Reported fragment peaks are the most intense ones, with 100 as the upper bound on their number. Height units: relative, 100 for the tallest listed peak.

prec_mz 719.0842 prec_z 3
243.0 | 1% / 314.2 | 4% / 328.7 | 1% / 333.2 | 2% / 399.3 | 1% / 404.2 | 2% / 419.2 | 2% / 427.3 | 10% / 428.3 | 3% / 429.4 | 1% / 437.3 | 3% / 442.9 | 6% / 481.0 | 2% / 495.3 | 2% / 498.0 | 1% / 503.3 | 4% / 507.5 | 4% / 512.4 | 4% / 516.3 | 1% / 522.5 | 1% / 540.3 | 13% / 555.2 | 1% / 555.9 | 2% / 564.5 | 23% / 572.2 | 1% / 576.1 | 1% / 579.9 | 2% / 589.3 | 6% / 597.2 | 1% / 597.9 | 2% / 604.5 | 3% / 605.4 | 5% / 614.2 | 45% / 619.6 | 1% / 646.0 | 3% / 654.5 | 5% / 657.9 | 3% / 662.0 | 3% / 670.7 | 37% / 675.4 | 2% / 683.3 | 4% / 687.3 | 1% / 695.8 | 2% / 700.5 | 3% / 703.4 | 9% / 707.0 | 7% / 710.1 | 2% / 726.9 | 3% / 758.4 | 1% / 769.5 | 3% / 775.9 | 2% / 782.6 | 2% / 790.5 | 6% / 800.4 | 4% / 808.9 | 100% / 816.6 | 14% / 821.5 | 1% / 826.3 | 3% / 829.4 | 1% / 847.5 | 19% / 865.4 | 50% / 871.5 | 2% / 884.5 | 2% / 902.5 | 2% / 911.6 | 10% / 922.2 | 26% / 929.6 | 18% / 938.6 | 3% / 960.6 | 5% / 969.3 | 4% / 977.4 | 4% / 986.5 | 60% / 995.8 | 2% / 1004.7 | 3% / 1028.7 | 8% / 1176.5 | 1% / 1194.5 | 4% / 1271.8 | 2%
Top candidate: ALELIYLLVNEN[Deamidated]NVKPLAK
Match confidence: 85%
Other candidates: ALELIYLLVNENN[Deamidated]VKPLAK 10%
Modifications: deamidation on N12
Molecular formula: C100H167N23O29
Calculated mass: 2154.2300 Da
Precursor mass error: +0.4 ppm
Cleavages seen: 11 of 18
Residues the ladder does not order: A1-L2, E3-L4, N13-V14, K15-K19
What each peak is, taking the likeliest candidate: 769.5 y7, 884.5 y8 +N[Deamidated], 442.9 y8^2, 507.5 y9^2 +E, 564.5 y10^2 +N, 614.2 y11^2 +V, 670.7 y12^2 +L, 726.9 y13^2 +L, 808.9 y14^2 +Y, 865.4 y15^2 +I, 986.5 y17^2 +EL, 427.3 b4, 540.3 b5 +I, 703.4 b6 +Y, 816.6 b7 +L, 929.6 b8 +L, 1028.7 b9 +V, 1271.8 b11 +NE, 800.4 b14^2 +N[Deamidated]NV, 911.6 b8-H2O, 960.6 b17-H2O^2, 512.4 a5

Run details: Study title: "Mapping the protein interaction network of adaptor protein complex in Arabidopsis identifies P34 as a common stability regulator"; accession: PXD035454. The sample was taken from Arabidopsis thaliana. The study maps the protein interaction network of the five adaptor protein complexes and the TPLATE complex in Arabidopsis thaliana. It uses affinity purification (single-step and tandem) and TurboID proximity labelling with tagged baits in transgenic cell suspension cultures. A hub protein, P34, was identified and studied as a stability regulator of clathrin-associated AP complexes. Conditions of this sample: material: cell suspension culture. Protein digestion was performed with trypsin. Fragment m/z values are accurate only to about 0.5.